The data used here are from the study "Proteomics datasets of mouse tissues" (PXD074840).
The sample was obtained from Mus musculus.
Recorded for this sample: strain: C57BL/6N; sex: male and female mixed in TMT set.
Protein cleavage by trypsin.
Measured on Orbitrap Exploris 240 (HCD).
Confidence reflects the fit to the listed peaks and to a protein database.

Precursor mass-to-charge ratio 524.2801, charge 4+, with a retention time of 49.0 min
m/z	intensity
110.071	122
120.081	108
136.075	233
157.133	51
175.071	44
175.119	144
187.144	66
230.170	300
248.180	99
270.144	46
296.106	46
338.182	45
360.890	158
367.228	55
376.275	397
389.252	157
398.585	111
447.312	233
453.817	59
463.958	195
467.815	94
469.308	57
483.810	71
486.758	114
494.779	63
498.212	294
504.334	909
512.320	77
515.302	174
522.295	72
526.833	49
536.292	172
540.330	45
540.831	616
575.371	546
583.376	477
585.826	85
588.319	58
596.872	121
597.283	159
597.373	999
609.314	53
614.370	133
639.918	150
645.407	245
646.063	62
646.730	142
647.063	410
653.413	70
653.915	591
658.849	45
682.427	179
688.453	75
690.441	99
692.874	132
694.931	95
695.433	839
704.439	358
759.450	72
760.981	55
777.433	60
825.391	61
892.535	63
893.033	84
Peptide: NTFHK[+229.1629]DVVVDLVC[+57.0215]YR
Match probability: 0.90
Modifications: a TMT 6/10/11-plex tag on K5 and carbamidomethylation on C13
Chemical formula: C91[13C]4H149N24[15N]O26S
Share of listed intensity explained: 16%
Bond coverage: 9 of 14
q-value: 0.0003
Protein match: 2-oxoglutarate dehydrogenase complex component E1 (Ogdh, Q60597)
Protein positions: 495-509
Organism: Mus musculus
Neutral mass: 2093.091 Da
Ion assignments: 175.119 = y1, 338.182 = y2, 498.212 = y3, 597.283 = y4, 825.391 = y6, 486.758 = b6(2+), 536.292 = b7(2+), 585.826 = b8(2+), 692.874 = b10(2+), 110.071 = H immonium, 120.081 = F immonium, 136.075 = Y immonium, 230.170 = whole tag